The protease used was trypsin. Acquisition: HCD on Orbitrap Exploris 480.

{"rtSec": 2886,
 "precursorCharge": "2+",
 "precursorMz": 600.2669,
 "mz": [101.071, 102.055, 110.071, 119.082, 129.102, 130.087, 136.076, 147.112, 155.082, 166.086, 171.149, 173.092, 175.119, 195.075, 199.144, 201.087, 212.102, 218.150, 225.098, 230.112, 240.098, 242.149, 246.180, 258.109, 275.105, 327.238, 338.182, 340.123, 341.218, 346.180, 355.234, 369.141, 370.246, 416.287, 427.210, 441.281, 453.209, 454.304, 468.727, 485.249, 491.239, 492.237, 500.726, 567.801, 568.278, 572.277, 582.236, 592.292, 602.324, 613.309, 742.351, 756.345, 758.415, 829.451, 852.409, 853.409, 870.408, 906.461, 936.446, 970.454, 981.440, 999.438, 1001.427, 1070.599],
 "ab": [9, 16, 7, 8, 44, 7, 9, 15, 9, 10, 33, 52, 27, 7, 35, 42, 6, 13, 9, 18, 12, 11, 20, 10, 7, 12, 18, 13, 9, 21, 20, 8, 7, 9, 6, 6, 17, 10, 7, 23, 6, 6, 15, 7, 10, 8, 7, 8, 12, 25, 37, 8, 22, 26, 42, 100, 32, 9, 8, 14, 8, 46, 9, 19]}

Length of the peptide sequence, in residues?
Residues: 9.

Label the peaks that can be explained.
101.071	imm Q
102.055	imm E
136.076	imm Y
173.092	a2
175.119	y1
201.087	b2
338.182	y2
485.249	y3
613.309	y4
742.351	y5
870.408	y6
981.440	y7-H2O

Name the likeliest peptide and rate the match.
1. AEEQEQFYR [99%]
Looks chimeric with: VVM[+15.9949]PYTASDAK, charge 2, m/z 599.29; its peaks: y1 147.112, b2 199.144, y2 218.150, b3 346.180, y6 592.292, y8 852.409, y9 999.438